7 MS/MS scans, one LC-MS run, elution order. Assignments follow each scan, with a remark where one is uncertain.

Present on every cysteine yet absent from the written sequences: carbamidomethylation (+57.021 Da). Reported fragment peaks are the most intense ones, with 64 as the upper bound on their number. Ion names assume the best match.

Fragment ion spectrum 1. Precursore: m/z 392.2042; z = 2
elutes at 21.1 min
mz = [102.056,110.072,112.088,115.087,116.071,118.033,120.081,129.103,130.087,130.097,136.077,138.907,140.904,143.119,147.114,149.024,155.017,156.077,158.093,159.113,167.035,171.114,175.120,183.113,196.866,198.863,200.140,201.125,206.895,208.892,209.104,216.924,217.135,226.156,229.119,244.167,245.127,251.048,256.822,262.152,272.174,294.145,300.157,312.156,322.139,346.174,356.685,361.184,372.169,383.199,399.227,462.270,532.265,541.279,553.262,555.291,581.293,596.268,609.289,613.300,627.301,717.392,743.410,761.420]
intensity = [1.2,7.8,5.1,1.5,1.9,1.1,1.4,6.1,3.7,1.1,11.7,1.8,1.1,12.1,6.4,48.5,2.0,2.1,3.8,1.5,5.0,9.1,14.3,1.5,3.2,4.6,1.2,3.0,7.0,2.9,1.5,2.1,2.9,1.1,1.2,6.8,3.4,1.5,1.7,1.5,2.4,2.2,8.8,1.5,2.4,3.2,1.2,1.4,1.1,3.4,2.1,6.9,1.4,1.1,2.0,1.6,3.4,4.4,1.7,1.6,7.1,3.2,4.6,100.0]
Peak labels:
y1 +R: 175.120
y2 +S: 262.152
y4 +VT: 462.270
y5 +E(na): 613.300
y6^2 +V: 356.685
b2 +AV: 171.114
b3 +E(na): 322.139
b6 +VTS: 609.289
y1-NH3: 158.093
y2-NH3: 245.127
y3-NH3: 346.174
y5-NH3: 596.268
a2: 143.119
a3: 294.145
a6: 581.293
prec-H2O^2: 383.199
imm. R-NH3: 112.088
Proposed peptide: AVEVTSR with a sodium ion in place of a proton (+21.982 Da) (unlocalised), 90%

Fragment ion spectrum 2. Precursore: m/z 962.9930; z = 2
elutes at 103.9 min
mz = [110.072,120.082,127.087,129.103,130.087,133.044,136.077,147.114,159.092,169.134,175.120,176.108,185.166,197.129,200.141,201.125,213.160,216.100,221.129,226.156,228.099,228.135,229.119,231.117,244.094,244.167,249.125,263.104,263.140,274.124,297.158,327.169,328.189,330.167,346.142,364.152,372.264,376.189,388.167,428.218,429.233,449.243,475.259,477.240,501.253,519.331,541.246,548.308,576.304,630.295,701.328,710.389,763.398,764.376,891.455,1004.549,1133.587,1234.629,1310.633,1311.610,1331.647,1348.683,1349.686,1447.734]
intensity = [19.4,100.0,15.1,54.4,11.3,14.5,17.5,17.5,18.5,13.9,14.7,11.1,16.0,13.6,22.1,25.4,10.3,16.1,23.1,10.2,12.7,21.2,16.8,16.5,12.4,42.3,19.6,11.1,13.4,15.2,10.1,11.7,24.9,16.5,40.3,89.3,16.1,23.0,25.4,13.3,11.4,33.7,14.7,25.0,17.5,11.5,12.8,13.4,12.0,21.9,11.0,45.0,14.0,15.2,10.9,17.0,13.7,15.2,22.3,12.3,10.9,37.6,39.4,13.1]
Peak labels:
y1 +K: 147.114
y2 +P: 244.167
y3 +K: 372.264
y4 +F: 519.331
y6 +DE: 763.398
y7 +Q: 891.455
y8 +L: 1004.549
y9 +E: 1133.587
y10 +T: 1234.629
y11 +N: 1348.683
y12 +V: 1447.734
b2 +FT: 249.125
b3 +D: 364.152
b4 +L: 477.240
b5 +V: 576.304
y1-H2O: 129.103
y1-NH3: 130.087
y2-H2O: 226.156
y11-NH3: 1331.647
b2-H2O: 231.117
b3-H2O: 346.142
a2: 221.129
a4: 449.243
a5: 548.308
internal-LV-CO: 185.166
internal-DL-CO: 201.125
internal-LV: 213.160
internal-NT: 216.100
internal-DL: 229.119
internal-QD: 244.094
internal-DLV: 328.189
internal-TDL: 330.167
imm. F: 120.082
y11+i: 1349.686
Proposed peptide: FTDLVNTELQDEFKPK isolated at M+1, 99%
Intensity explained: 63%
Bond coverage: 13 of 15

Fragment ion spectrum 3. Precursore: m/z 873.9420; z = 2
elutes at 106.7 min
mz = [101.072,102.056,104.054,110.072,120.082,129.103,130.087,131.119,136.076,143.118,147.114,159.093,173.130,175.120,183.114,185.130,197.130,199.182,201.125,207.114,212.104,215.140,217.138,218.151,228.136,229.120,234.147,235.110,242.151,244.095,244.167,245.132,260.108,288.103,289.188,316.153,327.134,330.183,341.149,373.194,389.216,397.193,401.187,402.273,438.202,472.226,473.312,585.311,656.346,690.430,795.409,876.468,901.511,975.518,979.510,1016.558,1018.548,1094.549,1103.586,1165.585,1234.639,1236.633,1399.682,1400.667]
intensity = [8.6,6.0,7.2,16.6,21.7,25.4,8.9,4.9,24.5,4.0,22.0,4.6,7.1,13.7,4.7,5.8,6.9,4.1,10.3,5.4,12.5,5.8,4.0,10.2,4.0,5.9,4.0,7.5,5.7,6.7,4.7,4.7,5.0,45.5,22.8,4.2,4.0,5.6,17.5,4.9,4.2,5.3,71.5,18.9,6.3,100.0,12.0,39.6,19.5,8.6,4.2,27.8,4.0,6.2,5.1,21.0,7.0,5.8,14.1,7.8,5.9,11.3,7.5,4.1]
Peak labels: nothing assigned
Proposed peptide: no confident match

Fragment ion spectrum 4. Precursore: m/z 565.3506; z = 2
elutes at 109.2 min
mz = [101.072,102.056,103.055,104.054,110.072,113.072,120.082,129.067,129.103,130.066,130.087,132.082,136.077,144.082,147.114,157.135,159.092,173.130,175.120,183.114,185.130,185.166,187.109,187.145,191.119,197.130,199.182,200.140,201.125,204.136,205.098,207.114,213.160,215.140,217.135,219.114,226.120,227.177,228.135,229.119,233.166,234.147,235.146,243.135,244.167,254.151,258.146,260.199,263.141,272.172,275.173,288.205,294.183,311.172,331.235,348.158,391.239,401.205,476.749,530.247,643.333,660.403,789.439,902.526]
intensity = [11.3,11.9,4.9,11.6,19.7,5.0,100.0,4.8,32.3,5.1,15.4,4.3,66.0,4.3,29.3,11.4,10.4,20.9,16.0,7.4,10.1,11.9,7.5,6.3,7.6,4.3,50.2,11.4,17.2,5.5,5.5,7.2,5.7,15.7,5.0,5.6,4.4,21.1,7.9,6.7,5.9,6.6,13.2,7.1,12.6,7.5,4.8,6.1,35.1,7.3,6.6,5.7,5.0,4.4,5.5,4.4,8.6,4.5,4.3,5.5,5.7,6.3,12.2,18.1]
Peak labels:
y1 +K: 147.114
y2 +I: 260.199
y3 +A: 331.235
y6 +DTL: 660.403
y7 +E: 789.439
y8 +L: 902.526
b2 +LL: 227.177
y1-H2O: 129.103
y1-NH3: 130.087
a2: 199.182
internal-DTLA: 401.205
imm. E: 102.056
Proposed peptide: LLLEDTLAIK isolated at M+1, 99%
Intensity explained: 26%
Bond coverage: 6 of 9

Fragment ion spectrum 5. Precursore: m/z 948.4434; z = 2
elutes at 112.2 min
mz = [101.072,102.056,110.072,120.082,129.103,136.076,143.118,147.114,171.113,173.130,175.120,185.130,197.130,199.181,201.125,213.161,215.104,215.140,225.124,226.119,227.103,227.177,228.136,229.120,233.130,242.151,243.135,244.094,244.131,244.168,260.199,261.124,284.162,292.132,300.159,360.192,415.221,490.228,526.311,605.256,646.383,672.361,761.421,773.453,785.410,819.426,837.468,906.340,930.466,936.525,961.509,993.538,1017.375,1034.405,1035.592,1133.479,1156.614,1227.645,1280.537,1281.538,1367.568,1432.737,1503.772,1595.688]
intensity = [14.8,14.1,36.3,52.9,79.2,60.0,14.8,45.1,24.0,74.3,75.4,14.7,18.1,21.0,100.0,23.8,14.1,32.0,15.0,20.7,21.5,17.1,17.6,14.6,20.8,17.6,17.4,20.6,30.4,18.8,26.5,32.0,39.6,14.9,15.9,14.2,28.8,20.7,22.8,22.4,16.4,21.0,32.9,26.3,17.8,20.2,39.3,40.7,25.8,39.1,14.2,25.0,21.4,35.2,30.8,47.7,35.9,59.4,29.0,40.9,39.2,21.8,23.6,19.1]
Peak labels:
y1 +R: 175.120
y4 +EAD: 490.228
y5 +D: 605.256
y8 +GED: 906.340
y9 +Q: 1034.405
y10 +V: 1133.479
y11 +F: 1280.537
y12 +S: 1367.568
y14 +DL: 1595.688
b2 +SI: 201.125
b4 +VD: 415.221
y9-NH3: 1017.375
a2: 173.130
imm. Q: 101.072
imm. E: 102.056
imm. F: 120.082
y11+i: 1281.538
Proposed peptide: SIVDLSFVQGEDDEADR isolated at M+1, 99%
Intensity explained: 35%
Bond coverage: 11 of 16

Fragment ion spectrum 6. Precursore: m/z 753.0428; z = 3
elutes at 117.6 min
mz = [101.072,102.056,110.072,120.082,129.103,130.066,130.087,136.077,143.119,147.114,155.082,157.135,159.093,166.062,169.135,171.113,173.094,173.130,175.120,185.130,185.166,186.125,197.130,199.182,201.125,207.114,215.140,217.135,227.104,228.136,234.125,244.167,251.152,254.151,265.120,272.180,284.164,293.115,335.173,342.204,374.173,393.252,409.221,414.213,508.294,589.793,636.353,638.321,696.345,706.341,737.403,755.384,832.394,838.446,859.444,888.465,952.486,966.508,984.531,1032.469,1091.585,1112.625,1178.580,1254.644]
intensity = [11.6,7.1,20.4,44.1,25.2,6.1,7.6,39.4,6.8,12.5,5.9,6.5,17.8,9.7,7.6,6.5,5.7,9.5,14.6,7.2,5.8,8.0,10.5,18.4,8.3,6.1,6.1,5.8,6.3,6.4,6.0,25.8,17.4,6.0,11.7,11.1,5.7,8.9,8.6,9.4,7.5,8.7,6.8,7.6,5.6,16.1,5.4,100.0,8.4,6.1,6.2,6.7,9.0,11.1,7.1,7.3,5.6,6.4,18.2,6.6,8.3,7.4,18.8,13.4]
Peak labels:
y1 +R: 175.120
y3 +FS: 409.221
y4 +V: 508.294
y5 +Q: 636.353
y6 +T: 737.403
y7 +T: 838.446
y8 +Q: 966.508
b3 +LID: 342.204
a2: 199.182
imm. Q: 101.072
imm. F: 120.082
imm. Y: 136.077
Proposed peptide: LIDAPGLNMDSYQTTQVFSR isolated at M+1, 90%
Intensity explained: 23%
Bond coverage: 8 of 19

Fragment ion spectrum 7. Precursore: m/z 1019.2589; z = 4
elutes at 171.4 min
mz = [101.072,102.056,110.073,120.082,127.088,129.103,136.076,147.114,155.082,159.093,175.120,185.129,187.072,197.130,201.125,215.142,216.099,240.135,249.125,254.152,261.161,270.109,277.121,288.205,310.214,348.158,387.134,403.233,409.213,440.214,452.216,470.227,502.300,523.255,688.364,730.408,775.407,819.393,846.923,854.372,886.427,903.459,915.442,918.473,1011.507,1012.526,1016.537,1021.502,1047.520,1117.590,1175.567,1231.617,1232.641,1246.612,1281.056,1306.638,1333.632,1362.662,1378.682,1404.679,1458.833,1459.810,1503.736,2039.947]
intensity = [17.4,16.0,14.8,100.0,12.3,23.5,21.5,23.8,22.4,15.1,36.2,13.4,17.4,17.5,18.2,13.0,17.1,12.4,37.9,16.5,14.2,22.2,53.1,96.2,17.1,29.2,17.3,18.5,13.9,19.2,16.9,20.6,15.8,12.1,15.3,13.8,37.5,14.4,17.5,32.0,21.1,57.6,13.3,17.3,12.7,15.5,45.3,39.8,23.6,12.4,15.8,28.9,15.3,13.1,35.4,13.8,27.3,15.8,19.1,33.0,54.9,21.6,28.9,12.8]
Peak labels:
y1 +R: 175.120
y2 +I: 288.205
y3 +D: 403.233
y4 +V: 502.300
y6 +AD: 688.364
y7 +S: 775.407
y8 +Q: 903.459
y9 +I: 1016.537
y10 +T: 1117.590
y11 +N: 1231.617
y12 +F: 1378.682
b2 +FE: 277.121
b3 +A: 348.158
b17: 2039.947
b21^2: 1175.567
y8-NH3: 886.427
a2: 249.125
internal-PG-CO: 127.088
internal-PG: 155.082
internal-GE: 187.072
internal-TL-H2O: 197.130
internal-TL: 215.142
internal-NT: 216.099
internal-PGV: 254.152
internal-LF: 261.161
internal-PEC: 387.134
internal-PGVGE: 440.214
imm. Q: 101.072
imm. E: 102.056
imm. H: 110.073
imm. F: 120.082
Proposed peptide: FEAPECLFQPHLVDVEQPGVGETLFNTIQSADVDIR isolated at M+3, 90%
Intensity explained: 56%
Bond coverage: 15 of 35

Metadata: Organism of origin: Candida albicans. Experimental condition: material: isolated mitochondria; extract: FASP trypsin digest. The sample was digested using trypsin. Recorded with HCD fragmentation (instrument: LTQ Orbitrap Elite).